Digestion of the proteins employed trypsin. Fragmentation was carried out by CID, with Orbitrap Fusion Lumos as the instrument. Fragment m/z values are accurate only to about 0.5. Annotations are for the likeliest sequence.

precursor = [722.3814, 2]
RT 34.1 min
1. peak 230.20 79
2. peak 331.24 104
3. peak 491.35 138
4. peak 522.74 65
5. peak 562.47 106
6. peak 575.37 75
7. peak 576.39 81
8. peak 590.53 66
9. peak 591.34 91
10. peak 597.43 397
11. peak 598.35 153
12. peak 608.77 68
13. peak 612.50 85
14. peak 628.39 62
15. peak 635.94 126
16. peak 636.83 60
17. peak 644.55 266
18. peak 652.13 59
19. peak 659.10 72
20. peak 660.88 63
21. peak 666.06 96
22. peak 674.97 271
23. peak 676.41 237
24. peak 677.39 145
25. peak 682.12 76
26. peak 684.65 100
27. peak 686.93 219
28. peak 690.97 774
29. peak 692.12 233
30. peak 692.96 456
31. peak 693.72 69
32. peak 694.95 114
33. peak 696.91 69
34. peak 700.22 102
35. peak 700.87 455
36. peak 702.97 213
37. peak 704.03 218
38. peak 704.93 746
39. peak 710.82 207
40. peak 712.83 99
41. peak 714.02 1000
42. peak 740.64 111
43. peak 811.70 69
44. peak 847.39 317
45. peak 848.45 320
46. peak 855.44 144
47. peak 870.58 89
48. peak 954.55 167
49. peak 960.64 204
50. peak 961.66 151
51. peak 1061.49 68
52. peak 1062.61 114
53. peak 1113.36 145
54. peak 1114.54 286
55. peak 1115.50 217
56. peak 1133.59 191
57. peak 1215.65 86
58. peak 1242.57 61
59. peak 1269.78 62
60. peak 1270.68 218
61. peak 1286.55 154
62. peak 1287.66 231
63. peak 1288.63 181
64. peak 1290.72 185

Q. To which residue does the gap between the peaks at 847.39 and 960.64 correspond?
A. Taking the difference yields 113.25, in agreement with leucine or isoleucine (L/I), residue mass 113.08.

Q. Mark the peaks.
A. 597.43 = y5 | 331.24 = b1 +(tmt)-T | 491.35 = b2 +C(cam) | 590.53 = b3 +V | 847.39 = b5 +QE | 960.64 = b6 +I | 1061.49 = b7 +T | 1269.78 = b9 +AH | 1114.54 = b8-18 | 562.47 = a3 | 598.35 = y5 isotope | 961.66 = b6 isotope | 1115.50 = b8-18 isotope

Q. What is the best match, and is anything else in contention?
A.
1. (tmt)-TC(cam)VQEITAHR: high, 99%